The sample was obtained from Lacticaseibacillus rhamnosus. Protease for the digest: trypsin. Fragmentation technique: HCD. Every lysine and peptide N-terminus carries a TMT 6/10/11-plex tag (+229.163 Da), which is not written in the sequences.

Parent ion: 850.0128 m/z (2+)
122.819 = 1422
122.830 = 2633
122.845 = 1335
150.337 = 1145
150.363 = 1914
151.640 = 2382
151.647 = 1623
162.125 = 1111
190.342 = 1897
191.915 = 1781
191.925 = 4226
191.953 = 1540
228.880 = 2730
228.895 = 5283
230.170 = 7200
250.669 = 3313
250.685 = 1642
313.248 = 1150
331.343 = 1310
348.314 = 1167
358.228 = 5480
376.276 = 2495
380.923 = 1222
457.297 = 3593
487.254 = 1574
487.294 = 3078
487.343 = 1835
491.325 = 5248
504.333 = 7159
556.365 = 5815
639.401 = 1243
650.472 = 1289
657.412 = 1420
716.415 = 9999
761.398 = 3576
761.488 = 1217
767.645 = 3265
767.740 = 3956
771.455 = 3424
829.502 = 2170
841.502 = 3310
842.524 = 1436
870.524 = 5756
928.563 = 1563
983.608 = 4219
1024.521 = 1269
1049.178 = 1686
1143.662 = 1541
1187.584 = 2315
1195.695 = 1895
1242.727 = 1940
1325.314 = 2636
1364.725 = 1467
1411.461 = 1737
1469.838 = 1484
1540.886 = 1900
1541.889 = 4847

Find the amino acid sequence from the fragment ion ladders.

Precursor record: m/z 850.0128 | charge 2+ | neutral mass 1698.011 Da.

y-ion series, C-terminus onward, starting at 19.018 (water plus a proton):
y1 376.276: +357.258 = K(+229.16)
y2 504.333: +128.057 = Q
y4 716.415: +212.082 = a gap (could be D + P, in either order)
y5 829.502: +113.087 = L/I
y6 928.563: +99.061 = V
y8 1143.662: +215.099 = a gap (could be N + T, or Q + S, in either order)
y9 1242.727: +99.065 = V
From: last y ion; to: whole peptide (MH+); difference: 456.29 = a gap (could be A + R, or L/I + N, or Q + V, after taking off the terminal +229.16, in either order)

b series, read from the N-terminus, beginning at a proton (1.007):
b1 358.228: +357.221 = Q with the terminal +229.16
b2 457.297: +99.069 = V
b3 556.365: +99.068 = V
b4 657.412: +101.047 = T
b5 771.455: +114.043 = N
b6 870.524: +99.069 = V
b7 983.608: +113.084 = L/I
b9 1195.695: +212.087 = a gap (could be D + P, in either order)
End of the b ladder to MH+ - H2O: 485.31 = a gap (could be K(+229.16) + Q, in either order)

What the steps support is QVVTNVL<gap 212.087>QK; they leave the rest open. Each L may be isoleucine.

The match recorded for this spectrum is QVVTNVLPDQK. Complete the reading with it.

212.087 = PD (calculated 212.080)
Whole peptide: calculated 1698.008 Da, measured 1698.011.

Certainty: 99%
Identified fragments:
230.170	intact tag
358.228	b1
376.276	y1
457.297	b2
504.333	y2
556.365	b3
639.401	b4-H2O
657.412	b4
716.415	y4
771.455	b5
829.502	y5
841.502	prec-NH3²⁺
842.524	a6
870.524	b6
928.563	y6
983.608	b7
1143.662	y8
1195.695	b9
1242.727	y9